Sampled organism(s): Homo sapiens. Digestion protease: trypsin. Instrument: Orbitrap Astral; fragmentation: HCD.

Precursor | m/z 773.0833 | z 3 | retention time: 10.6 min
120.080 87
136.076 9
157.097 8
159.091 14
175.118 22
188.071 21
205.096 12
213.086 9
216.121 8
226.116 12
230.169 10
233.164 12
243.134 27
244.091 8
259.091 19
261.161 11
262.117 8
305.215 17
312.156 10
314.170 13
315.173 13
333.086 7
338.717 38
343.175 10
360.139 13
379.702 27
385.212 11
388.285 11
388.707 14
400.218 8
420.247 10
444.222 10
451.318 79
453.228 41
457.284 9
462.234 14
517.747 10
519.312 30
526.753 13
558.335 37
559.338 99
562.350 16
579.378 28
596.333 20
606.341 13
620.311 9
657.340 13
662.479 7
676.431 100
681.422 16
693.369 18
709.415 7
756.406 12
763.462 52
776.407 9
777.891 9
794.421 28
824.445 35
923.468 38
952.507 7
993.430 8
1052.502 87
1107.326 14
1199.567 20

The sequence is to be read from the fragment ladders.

From precursor m/z 773.0833 and charge 3+, the neutral mass comes to 2316.228 Da.

Reading the y ions from the C-terminus, with water plus a proton (19.018) as the start:
y1 451.318: +432.300 = K(+304.21)
y2 579.378: +128.060 = Q
y3 676.431: +97.053 = P
y4 763.462: +87.031 = S
What remains between the final y ion and the whole peptide (MH+)? 1553.77 = an open gap

Starting from a proton (1.007), the b series reads from the N-terminus:
b1 420.247: +419.240 = D with the terminal +304.21
b2 519.312: +99.065 = V
b3 606.341: +87.029 = S
b4 693.369: +87.028 = S
b5 794.421: +101.052 = T
b6 923.468: +129.047 = E
b7 1052.502: +129.034 = E
b8 1199.567: +147.065 = F

From b 1199.567, y 763.462 and the neutral mass: 355.21 = an open gap

These singly charged ions give only part of the sequence: (+304.21)-DVSSTEEF[355.21]SPQK(+304.21).

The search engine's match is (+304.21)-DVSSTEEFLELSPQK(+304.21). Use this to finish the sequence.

355.21 = LEL (calculated 355.211)
Peptide mass: 2316.235 Da (calculated).

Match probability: 99%
Explained peaks:
676.431 → y3
1052.502 → b7
120.080 → Imm-F
451.318 → y1
763.462 → y4
338.717 → y3^2
923.468 → b6
519.312 → b2
579.378 → y2
794.421 → b5
243.134 → int. LE
1199.567 → b8
259.091 → int. EE
693.369 → b4
305.215 → whole tag
562.350 → y2-17
360.139 → int. TEE
606.341 → b3
226.116 → int. PQ
233.164 → int. FL-28
261.161 → int. FL
420.247 → b1
776.407 → b5-18